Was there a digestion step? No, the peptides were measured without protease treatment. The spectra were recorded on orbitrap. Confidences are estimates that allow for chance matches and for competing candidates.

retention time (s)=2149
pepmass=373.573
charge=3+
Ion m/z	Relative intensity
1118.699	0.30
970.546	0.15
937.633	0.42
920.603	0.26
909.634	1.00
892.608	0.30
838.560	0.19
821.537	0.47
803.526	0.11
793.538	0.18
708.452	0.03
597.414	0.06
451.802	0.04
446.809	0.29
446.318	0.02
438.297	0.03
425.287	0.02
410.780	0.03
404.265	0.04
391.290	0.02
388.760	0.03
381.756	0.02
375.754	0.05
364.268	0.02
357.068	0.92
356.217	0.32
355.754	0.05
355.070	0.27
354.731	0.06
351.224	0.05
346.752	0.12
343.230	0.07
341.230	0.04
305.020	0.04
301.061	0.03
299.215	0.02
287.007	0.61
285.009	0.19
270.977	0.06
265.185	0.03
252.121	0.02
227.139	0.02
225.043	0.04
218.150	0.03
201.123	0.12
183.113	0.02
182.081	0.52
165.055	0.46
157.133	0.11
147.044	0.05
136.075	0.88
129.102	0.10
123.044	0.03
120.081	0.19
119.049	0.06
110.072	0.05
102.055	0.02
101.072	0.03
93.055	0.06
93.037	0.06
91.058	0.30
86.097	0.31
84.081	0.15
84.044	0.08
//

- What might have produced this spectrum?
  ALRKKLQVY (almost certain, 99%)

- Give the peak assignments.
  84.04 -> imm Q-NH3, 84.08 -> imm K-NH3, 86.10 -> imm L/I, 101.07 -> imm Q, 136.08 -> imm Y, 157.13 -> a2, 182.08 -> y1, 299.22 -> b5 2+, 341.23 -> b3, 346.75 -> b6-H2O 2+, 355.75 -> b6 2+, 410.78 -> b7-H2O 2+, 597.41 -> b5, 821.54 -> b7-NH3, 838.56 -> b7, 909.63 -> a8, 920.60 -> b8-NH3, 937.63 -> b8, 1118.70 -> p

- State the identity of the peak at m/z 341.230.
  m/z 341.230 is identified as b3, representing the first 3 residues (ALR), charge 1+.

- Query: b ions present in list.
  b3, b5, b6, b7 and b8.

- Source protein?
  Kinesin-like protein KIF18B (KIF18B, Q86Y91), residues 382 to 390.

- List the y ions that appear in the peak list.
  y1.